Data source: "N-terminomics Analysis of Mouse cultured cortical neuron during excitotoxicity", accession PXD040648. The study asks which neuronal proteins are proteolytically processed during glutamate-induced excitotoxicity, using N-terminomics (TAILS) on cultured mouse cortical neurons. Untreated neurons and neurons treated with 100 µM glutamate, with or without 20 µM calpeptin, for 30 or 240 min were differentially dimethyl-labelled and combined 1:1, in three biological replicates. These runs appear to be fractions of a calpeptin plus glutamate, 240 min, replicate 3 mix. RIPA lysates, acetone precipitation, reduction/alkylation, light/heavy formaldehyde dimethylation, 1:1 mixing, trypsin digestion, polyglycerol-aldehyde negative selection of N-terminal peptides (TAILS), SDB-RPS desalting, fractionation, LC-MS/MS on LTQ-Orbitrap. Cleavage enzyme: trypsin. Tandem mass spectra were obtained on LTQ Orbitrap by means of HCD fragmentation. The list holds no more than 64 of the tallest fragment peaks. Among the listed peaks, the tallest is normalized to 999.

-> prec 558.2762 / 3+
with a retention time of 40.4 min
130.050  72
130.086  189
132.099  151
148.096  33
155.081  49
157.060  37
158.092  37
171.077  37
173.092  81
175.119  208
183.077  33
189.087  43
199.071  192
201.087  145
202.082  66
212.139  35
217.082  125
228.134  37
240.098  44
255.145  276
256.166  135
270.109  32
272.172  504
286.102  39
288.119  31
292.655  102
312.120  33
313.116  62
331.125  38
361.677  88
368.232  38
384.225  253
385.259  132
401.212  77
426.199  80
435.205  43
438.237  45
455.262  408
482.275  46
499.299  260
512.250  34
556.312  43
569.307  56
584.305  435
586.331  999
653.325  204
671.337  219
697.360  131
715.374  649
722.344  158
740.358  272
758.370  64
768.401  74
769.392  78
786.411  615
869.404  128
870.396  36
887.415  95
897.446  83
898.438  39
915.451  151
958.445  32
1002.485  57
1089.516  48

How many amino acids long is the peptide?
Peptide length = 15 residues.

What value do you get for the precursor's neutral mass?
1671.807 Da; that is (m/z − 1.00728) times 3.

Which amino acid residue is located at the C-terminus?
It is arginine (R).

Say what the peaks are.
158.092 [y1-NH3], 173.092 [int(AE-CO)], 175.119 [y1], 183.077 [int(AE-H2O)], 189.087 [int(ES-CO)], 199.071 [int(ES-H2O)], 201.087 [int(AE)], 202.082 [int(SN)], 217.082 [int(ES)], 228.134 [int(NL)], 255.145 [y2-NH3], 256.166 [b2], 270.109 [int(AES-H2O)], 272.172 [y2], 288.119 [int(AES)], 313.116 [int(ESN-H2O)], 331.125 [int(ESN)], 368.232 [y3-NH3], 384.225 [b3], 385.259 [y3], 438.237 [b4-NH3], 455.262 [b4], 482.275 [y4-NH3], 499.299 [y4], 556.312 [a5], 569.307 [y5-NH3], 584.305 [b5], 586.331 [y5], 653.325 [b6-H2O], 671.337 [b6], 697.360 [y6-H2O], 715.374 [y6], 740.358 [b7-H2O], 758.370 [b7], 768.401 [y7-H2O], 769.392 [y7-NH3], 786.411 [y7], 869.404 [b8-H2O], 887.415 [b8], 897.446 [y8-H2O], 915.451 [y8], 958.445 [b9], 1002.485 [y9], 1089.516 [y10]

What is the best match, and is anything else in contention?
(me2)-VQQAESSEAESNLPR, probability 90%

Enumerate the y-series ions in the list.
y1, y2, y3, y4, y5, y6, y7, y8, y9 and y10.